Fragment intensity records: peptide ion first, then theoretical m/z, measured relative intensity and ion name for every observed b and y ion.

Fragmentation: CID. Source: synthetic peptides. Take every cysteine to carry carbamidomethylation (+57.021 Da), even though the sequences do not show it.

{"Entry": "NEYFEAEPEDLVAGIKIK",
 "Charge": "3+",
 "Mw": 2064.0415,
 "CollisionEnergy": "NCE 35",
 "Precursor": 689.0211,
 "x": [244.093, 251.192, 260.197, 315.221, 388.292, 407.156, 421.297, 501.376, 543.332, 554.225, 558.397, 591.858, 629.434, 656.380, 683.267, 691.898, 728.503, 754.304, 756.419, 829.954, 841.587, 883.347, 903.433, 956.614, 959.975, 976.007, 1085.656, 1109.442, 1182.709, 1224.469, 1337.553, 1382.789, 1436.622, 1564.680, 1677.764],
 "ab": [90, 1, 8, 2, 9, 205, 4, 4, 6, 53, 23, 115, 30, 57, 3, 4, 13, 11, 368, 999, 20, 18, 17, 6, 5, 26, 5, 2, 22, 2, 1, 1, 1, 1, 1],
 "ann": ["b2", "y4++", "y2", "y6++", "y3", "b3", "y8++", "y4", "y10++", "b4", "y5", "y11++", "y6", "y12++", "b5", "y13++", "y7", "b6", "y14++", "y15++", "y8", "b7", "b16++", "y9", "b17++", "y17++", "y10", "b9", "y11", "b10", "b11", "y13", "b12", "b14", "b15"]}

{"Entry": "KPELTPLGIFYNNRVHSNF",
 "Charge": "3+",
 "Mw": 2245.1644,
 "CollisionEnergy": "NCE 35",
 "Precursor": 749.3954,
 "x": [226.155, 280.129, 285.168, 302.148, 355.198, 367.161, 380.198, 390.237, 418.747, 437.220, 468.282, 475.289, 494.241, 504.220, 548.824, 569.329, 575.773, 603.289, 630.355, 649.307, 687.377, 705.849, 734.360, 744.398, 759.390, 779.466, 790.902, 822.449, 836.488, 839.428, 871.983, 873.433, 889.952, 940.513, 946.494, 949.572, 984.029, 987.476, 1011.016, 1041.050, 1059.542, 1096.640, 1150.539, 1259.703, 1297.607, 1373.746, 1410.691, 1467.713, 1487.789, 1580.797, 1643.890, 1677.850, 1742.959],
 "ab": [58, 28, 8, 4, 21, 70, 5, 5, 18, 13, 55, 27, 32, 218, 27, 94, 54, 71, 23, 132, 12, 28, 140, 1, 38, 29, 13, 277, 140, 502, 889, 339, 299, 999, 327, 220, 221, 161, 564, 44, 890, 86, 130, 14, 81, 7, 7, 16, 1, 1, 1, 9, 1],
 "ann": ["b2", "y2", "b5++", "y5++", "b3", "y3", "y6++", "b7++", "b8++", "y7++", "b4", "b9++", "y8++", "y4", "b10++", "b5", "y9++", "y5", "b11++", "y10++", "b12++", "y11++", "y12++", "b13++", "y6", "b7", "y13++", "b14++", "b8", "y14++", "b15++", "y7", "y15++", "b16++", "y16++", "b9", "b17++", "y8", "y17++", "b18++", "y18++", "b10", "y9", "b11", "y10", "b12", "y11", "y12", "b13", "y13", "b14", "y14", "b15"]}

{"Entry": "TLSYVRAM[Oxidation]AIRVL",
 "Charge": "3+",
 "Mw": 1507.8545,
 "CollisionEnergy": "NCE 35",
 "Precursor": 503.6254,
 "x": [215.139, 231.170, 286.200, 302.171, 359.718, 360.706, 387.271, 395.236, 396.224, 465.234, 473.287, 500.355, 522.821, 561.802, 564.303, 571.393, 604.353, 639.853, 647.869, 689.387, 704.411, 718.428, 720.404, 789.465, 791.441, 1122.598],
 "ab": [172, 5, 7, 26, 8, 8, 13, 5, 7, 46, 72, 1, 341, 8, 11, 11, 111, 211, 999, 49, 24, 3, 8, 3, 2, 1],
 "ann": ["b2", "y2", "y5++", "b3", "y6++", "b6++", "y3", "y7++", "b7++", "b4", "y8++", "y4", "y9++", "b10++", "b5", "y5", "y10++", "b11++", "y11++", "b12++", "y12++", "y6", "b6", "y7", "b7", "b10"]}

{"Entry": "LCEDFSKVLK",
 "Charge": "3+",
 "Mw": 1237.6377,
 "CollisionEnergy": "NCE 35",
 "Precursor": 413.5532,
 "x": [147.113, 180.136, 244.184, 260.197, 274.122, 287.700, 359.265, 361.234, 403.165, 418.747, 440.697, 483.269, 487.360, 490.231, 518.192, 546.773, 563.284, 574.392, 665.260, 721.461, 752.292, 836.488, 880.387, 965.530, 979.455],
 "ab": [24, 1, 4, 14, 116, 7, 25, 171, 14, 7, 3, 480, 21, 15, 91, 12, 999, 30, 8, 15, 4, 14, 10, 1, 25],
 "ann": ["y1", "y3++", "y4++", "y2", "b2", "y5++", "y3", "y6++", "b3", "y7++", "b7++", "y8++", "y4", "b8++", "b4", "b9++", "y9++", "y5", "b5", "y6", "b6", "y7", "b7", "y8", "b8"]}

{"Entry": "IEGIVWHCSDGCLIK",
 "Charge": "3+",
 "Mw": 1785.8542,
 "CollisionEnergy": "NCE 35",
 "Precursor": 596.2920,
 "x": [187.144, 243.134, 260.197, 267.159, 300.155, 353.184, 373.281, 413.239, 418.227, 476.715, 498.242, 512.308, 533.312, 541.758, 545.244, 590.333, 599.271, 638.284, 687.818, 698.387, 705.360, 744.360, 764.340, 772.871, 792.392, 820.882, 835.446, 837.392, 952.423, 1082.509, 1089.482, 1197.536, 1275.561, 1374.629],
 "ab": [1, 86, 1, 1, 19, 3, 1, 14, 4, 4, 3, 8, 2, 3, 27, 12, 1, 72, 187, 3, 5, 26, 12, 999, 6, 4, 2, 181, 9, 1, 4, 1, 1, 1],
 "ann": ["y3++", "b2", "y2", "y4++", "b3", "y6++", "y3", "b4", "b7++", "y8++", "b8++", "b5", "y4", "b9++", "y9++", "y5", "b10++", "y10++", "y11++", "b6", "y6", "y12++", "b13++", "y13++", "y7", "b14++", "b7", "y14++", "y8", "b9", "y9", "b10", "y10", "y11"]}

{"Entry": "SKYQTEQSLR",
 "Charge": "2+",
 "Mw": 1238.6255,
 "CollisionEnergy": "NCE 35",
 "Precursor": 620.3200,
 "x": [175.119, 216.134, 288.203, 304.656, 367.196, 369.177, 375.235, 379.198, 431.225, 433.206, 503.294, 507.256, 512.757, 533.264, 576.804, 608.304, 632.336, 733.384, 737.346, 861.442, 865.405, 952.437, 1024.506, 1065.521, 1152.601],
 "ab": [5, 169, 22, 1, 1, 2, 86, 151, 11, 1, 191, 32, 26, 1, 119, 19, 168, 486, 39, 483, 25, 14, 999, 42, 1],
 "ann": ["y1", "b2", "y2", "b5++", "y6++", "b6++", "y3", "b3", "y7++", "b7++", "y4", "b4", "y8++", "b9++", "y9++", "b5", "y5", "y6", "b6", "y7", "b7", "b8", "y8", "b9", "y9"]}

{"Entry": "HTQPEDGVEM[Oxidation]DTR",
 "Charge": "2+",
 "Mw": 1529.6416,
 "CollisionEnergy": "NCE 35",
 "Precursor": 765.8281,
 "x": [239.114, 276.167, 367.172, 383.162, 391.194, 464.225, 534.219, 538.229, 570.735, 582.745, 593.268, 646.775, 667.272, 678.772, 697.299, 708.295, 823.361, 864.385, 938.388, 993.427, 1067.431, 1140.463, 1164.484, 1255.490, 1292.542, 1356.537, 1393.590],
 "ab": [95, 346, 84, 1, 10, 3, 2, 49, 3, 174, 44, 33, 77, 2, 42, 480, 622, 49, 101, 58, 13, 18, 999, 480, 190, 14, 53],
 "ann": ["b2", "y2", "b3", "b7++", "y3", "b4", "y9++", "y4", "b10++", "y10++", "b5", "y11++", "y5", "b12++", "y12++", "b6", "y7", "b8", "y8", "b9", "y9", "b10", "y10", "b11", "y11", "b12", "y12"]}

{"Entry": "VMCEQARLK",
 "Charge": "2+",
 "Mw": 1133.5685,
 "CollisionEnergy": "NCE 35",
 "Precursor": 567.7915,
 "x": [231.116, 244.171, 260.197, 308.200, 372.722, 391.147, 416.298, 438.197, 452.737, 487.335, 494.739, 518.257, 520.189, 615.394, 648.248, 719.285, 744.436, 875.386, 904.467, 988.470, 1035.507],
 "ab": [72, 5, 51, 3, 9, 97, 140, 55, 999, 237, 13, 765, 44, 328, 25, 27, 333, 163, 718, 197, 38],
 "ann": ["b2", "y4++", "y2", "y5++", "y6++", "b3", "y3", "b7++", "y7++", "y4", "b8++", "y8++", "b4", "y5", "b5", "b6", "y6", "b7", "y7", "b8", "y8"]}

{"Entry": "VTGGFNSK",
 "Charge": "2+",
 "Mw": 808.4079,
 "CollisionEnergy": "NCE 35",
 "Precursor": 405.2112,
 "x": [147.113, 201.123, 234.145, 248.132, 258.145, 305.153, 315.166, 348.188, 355.677, 462.235, 495.256, 552.278, 576.278, 609.299, 663.310, 710.347],
 "ab": [13, 313, 7, 1, 11, 7, 8, 9, 38, 4, 15, 35, 3, 999, 4, 146],
 "ann": ["y1", "b2", "y2", "y4++", "b3", "y6++", "b4", "y3", "y7++", "b5", "y4", "y5", "b6", "y6", "b7", "y7"]}

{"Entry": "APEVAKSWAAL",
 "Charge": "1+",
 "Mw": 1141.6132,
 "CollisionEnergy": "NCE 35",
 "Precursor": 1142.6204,
 "x": [397.208, 460.255, 468.245, 547.287, 596.340, 675.382, 683.372, 746.420, 845.488, 869.452, 940.489, 974.531, 1011.526, 1071.583],
 "ab": [57, 1, 121, 4, 165, 77, 99, 63, 79, 314, 706, 45, 999, 8],
 "ann": ["b4", "y4", "b5", "y5", "b6", "y6", "b7", "y7", "y8", "b8", "b9", "y9", "b10", "y10"]}

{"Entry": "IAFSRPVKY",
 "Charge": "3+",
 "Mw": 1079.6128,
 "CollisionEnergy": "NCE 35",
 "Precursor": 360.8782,
 "x": [182.081, 185.128, 205.126, 253.652, 288.169, 310.176, 332.197, 336.695, 375.219, 409.245, 419.229, 448.753, 484.272, 506.297, 575.330, 662.398, 749.430, 771.451, 896.499],
 "ab": [22, 164, 1, 1, 15, 1, 9, 1, 45, 1, 1, 999, 614, 11, 1, 1, 2, 1, 1],
 "ann": ["y1", "b2", "y3++", "y4++", "b5++", "y2", "b3", "b6++", "y6++", "y3", "b4", "y7++", "y8++", "y4", "b5", "y5", "y6", "b7", "y7"]}

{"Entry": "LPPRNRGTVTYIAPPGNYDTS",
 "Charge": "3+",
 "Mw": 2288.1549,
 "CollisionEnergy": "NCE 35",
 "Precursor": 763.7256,
 "x": [322.124, 367.725, 396.235, 446.759, 464.298, 485.188, 496.293, 546.817, 599.231, 628.349, 684.891, 720.410, 734.442, 753.305, 768.936, 791.464, 817.462, 845.973, 850.358, 856.418, 892.511, 902.995, 921.395, 984.526, 991.490, 991.580, 1034.479, 1040.016, 1042.040, 1088.543, 1092.563, 1092.627, 1197.542, 1255.691, 1298.590, 1397.658, 1555.728],
 "ab": [2, 2, 1, 3, 1, 3, 10, 19, 2, 22, 234, 999, 5, 14, 10, 1, 5, 25, 317, 4, 4, 123, 73, 174, 1, 1, 7, 13, 180, 1, 12, 12, 4, 1, 2, 1, 1],
 "ann": ["y3", "b6++", "b7++", "b8++", "b4", "y4", "b9++", "b10++", "y5", "b11++", "b12++", "b13++", "b6", "y7", "b14++", "b7", "b15++", "b16++", "y8", "y16++", "b8", "b17++", "y9", "b18++", "y18++", "b9", "y10", "y19++", "b19++", "y20++", "b20++", "b10", "y11", "b11", "y12", "y13", "y15"]}

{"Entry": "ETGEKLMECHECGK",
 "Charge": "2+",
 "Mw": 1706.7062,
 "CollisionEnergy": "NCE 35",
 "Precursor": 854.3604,
 "x": [364.165, 493.208, 630.266, 646.283, 672.782, 710.805, 789.381, 789.839, 790.297, 918.424, 919.340, 1050.380, 1078.454, 1163.464, 1215.513, 1291.559, 1344.556, 1477.623],
 "ab": [208, 128, 115, 145, 62, 52, 437, 437, 999, 134, 385, 559, 42, 174, 116, 60, 44, 15],
 "ann": ["y3", "y4", "y5", "y10++", "b11++", "y11++", "b7", "y13++", "y6", "b8", "y7", "y8", "b9", "y9", "b10", "y10", "b11", "y12"]}